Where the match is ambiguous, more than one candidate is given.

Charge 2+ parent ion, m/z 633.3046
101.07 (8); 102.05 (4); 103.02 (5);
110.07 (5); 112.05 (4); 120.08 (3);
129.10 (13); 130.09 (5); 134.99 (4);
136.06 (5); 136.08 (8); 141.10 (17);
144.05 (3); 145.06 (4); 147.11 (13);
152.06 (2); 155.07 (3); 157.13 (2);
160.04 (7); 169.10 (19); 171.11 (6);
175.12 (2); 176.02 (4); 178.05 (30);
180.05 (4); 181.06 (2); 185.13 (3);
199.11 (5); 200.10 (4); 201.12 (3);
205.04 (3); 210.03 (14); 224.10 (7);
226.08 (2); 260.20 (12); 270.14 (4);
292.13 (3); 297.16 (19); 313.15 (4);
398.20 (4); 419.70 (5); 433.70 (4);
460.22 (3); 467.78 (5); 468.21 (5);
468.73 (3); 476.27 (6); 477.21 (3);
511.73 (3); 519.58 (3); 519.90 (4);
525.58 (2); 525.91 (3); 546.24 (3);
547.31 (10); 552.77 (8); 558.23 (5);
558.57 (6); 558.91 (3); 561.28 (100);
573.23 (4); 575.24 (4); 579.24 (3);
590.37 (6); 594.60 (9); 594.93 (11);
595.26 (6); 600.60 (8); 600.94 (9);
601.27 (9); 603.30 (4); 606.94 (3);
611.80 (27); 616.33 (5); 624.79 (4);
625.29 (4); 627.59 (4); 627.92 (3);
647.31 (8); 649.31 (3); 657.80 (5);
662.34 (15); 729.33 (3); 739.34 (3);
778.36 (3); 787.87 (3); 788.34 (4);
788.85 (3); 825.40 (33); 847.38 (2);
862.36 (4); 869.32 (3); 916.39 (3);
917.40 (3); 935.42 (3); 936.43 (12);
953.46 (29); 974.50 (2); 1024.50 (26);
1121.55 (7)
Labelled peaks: 101.07 immonium Q, 102.05 immonium E, 129.10 y1-H2O, 130.09 y1-NH3, 136.08 immonium Y, 141.10 internal PA-CO, 145.06 b1, 147.11 y1, 169.10 internal PA, 200.10 internal AQ, 224.10 b2-H2O, 260.20 y2, 292.13 internal QY, 297.16 internal PAQ, 313.15 b3, 460.22 internal PAQY, 476.27 y4, 547.31 y5, 552.77 y10-NH3(2+), 561.28 y10(2+), 575.24 internal PAQYD, 624.79 p-NH3(2+), 662.34 y6, 825.40 y7, 936.43 y8-NH3, 953.46 y8, 1024.50 y9, 1121.55 y10
What it could be:
1. [Carbamyl]-TPAQYDASELK 0.90
Molecular formula: C54H84N14O21 | Monoisotopic mass: 1264.5935 Da | Bond coverage: 9 of 10 | Neutral mass: 1264.595 Da

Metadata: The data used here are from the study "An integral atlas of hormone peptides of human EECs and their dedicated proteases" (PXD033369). The material is from Homo sapiens. Experimental condition: genotype: PCSK1 and PCSK2 double knockout. Protease: trypsin. The mass spectrometer was Orbitrap Exploris 480.